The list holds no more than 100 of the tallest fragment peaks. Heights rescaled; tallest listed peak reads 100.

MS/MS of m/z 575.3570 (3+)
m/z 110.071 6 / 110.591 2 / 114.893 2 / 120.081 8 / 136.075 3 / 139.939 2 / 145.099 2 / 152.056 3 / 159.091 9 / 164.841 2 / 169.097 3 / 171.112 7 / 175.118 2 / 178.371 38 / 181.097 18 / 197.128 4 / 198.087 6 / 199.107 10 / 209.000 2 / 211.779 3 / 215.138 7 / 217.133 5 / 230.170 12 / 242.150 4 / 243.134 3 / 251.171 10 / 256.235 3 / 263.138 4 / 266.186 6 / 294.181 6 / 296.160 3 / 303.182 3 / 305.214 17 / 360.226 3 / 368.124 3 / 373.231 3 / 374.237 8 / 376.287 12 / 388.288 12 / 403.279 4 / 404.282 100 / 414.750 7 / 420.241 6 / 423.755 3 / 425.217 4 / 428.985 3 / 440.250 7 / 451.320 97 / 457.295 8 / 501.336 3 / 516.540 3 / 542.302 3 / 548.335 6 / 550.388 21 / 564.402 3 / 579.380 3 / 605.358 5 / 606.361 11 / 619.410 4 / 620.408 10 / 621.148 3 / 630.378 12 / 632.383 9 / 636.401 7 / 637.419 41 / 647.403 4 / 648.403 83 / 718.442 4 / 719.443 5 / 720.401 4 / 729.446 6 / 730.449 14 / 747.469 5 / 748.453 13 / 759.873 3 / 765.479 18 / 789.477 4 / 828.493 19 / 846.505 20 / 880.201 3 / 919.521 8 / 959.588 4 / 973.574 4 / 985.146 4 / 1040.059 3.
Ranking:
1. [+304.2071]-VPFPTIQSVK[+304.2071] [99%]
Mods: a TMTpro tag on the N-terminus and a TMTpro tag on K10
Molecular formula: C69[13C]14H136N14[15N]4O20
Calculated mass: 1723.0529 Da
Backbone bonds with an ion: 8 of 9
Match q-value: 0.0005
Source protein: Carboxypeptidase A1 (Cpa1, Q7TPZ8)
Species: Mus musculus
Measured neutral mass: 1723.049 Da
Marked peaks:
y1	451.320
y2	550.388
y3	637.419
y4	765.479
b1	404.282
b2	501.336
b3	648.403
b5	846.505
b6	959.588
y3-H2O	619.410
y4-H2O	747.469
y4-NH3	748.453
y4-H2O++	374.237
b5-H2O	828.493
a1	376.287
a3	620.408
internal PT-CO	171.112
internal PT-H2O	181.097
internal TI-H2O	197.128
internal PT	199.107
internal TI	215.138
internal IQ	242.150
internal PTIQ	440.250
imm. F	120.081
intact tag	305.214

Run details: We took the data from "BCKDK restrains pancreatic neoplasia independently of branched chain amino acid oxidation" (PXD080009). The sample is from Mus musculus. The proteins had been digested by trypsin. The mass spectrometer used was Orbitrap Fusion Lumos, with HCD as the fragmentation method.